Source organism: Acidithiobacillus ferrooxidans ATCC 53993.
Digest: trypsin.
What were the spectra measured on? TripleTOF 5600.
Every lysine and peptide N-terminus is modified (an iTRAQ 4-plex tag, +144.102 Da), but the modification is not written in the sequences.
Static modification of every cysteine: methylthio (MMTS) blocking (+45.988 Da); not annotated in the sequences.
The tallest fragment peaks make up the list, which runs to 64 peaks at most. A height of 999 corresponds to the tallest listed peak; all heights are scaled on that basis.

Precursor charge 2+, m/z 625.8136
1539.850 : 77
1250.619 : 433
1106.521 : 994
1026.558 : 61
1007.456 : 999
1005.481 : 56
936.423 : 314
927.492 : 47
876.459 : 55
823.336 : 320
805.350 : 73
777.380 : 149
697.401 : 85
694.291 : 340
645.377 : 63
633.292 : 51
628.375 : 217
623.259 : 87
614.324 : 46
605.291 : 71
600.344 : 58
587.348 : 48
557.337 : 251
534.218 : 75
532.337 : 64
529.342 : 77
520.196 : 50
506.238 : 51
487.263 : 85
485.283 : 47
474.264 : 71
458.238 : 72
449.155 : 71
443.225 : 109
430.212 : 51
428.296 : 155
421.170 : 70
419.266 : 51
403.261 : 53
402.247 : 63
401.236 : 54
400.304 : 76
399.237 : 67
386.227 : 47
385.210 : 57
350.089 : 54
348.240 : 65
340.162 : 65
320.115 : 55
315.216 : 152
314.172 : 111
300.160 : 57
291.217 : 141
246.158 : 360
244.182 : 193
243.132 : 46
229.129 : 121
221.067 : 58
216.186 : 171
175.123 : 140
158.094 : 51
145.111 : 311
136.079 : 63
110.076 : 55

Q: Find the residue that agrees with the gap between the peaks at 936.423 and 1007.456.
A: The step is 71.033; alanine (A) has residue mass 71.037 and matches it.

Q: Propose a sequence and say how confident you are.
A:
1. VALEACVEAR, 99%

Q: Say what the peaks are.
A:
* 1007.456 = y9
* 246.158 = y2
* 694.291 = y6
* 823.336 = y7
* 936.423 = y8
* 557.337 = b4
* 628.375 = b5
* 216.186 = a1
* 428.296 = b3
* 315.216 = b2
* 777.380 = b6
* 229.129 = y2-NH3
* 314.172 = int(ALE)
* 623.259 = y5
* 529.342 = a4
* 400.304 = a3
* 474.264 = y4
* 1005.481 = b8
* 158.094 = y1-NH3
* 243.132 = int(LE)